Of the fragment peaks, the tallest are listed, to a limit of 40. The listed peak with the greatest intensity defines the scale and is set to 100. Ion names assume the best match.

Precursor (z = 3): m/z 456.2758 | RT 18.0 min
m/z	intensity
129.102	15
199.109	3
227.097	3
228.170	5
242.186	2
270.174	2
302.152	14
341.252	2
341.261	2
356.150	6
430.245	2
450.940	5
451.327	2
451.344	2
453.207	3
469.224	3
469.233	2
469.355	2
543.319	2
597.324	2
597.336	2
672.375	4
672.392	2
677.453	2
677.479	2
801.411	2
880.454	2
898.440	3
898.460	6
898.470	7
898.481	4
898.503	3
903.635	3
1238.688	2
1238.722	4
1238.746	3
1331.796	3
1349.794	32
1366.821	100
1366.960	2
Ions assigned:
* 302.152 = y2
* 430.245 = y3
* 543.319 = y4
* 672.375 = y5
* 801.411 = y6
* 898.470 = y7
* 1238.722 = y10
* 228.170 = b2
* 469.355 = b4
* 880.454 = y7-H2O
* 451.344 = b4-H2O
* 1366.821 = p
Candidates:
1) KVKIPEELKPW (90%)
Elemental formula: C66H107N15O16
Calculated mass: 1365.8020 Da
Explained intensity: 55%
Backbone bonds with an ion: 8 of 10

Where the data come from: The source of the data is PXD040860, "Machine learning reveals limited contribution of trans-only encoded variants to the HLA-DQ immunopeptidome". Taxon: Homo sapiens. The workflow contained no protease digestion step. What were the spectra measured on? TripleTOF 5600.